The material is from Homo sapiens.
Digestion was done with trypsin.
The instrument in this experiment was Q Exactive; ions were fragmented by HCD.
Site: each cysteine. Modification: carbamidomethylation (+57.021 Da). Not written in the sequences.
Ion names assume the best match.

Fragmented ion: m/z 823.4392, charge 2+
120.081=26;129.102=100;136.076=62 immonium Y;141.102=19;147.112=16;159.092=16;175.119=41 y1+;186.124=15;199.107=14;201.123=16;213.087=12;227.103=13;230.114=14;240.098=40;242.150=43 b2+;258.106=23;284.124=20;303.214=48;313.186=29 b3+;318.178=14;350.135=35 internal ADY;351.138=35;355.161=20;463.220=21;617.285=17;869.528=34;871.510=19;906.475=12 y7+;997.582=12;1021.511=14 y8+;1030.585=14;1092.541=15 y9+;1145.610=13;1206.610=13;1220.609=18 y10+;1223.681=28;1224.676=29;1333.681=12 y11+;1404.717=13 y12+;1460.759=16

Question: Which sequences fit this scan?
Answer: LQALQADYQALQQR - 99%

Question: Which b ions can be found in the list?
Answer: b2 and b3.

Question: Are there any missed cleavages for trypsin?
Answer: There are none.

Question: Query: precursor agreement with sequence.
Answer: That is an error of +3.3 ppm, since the calculated m/z is 823.4365.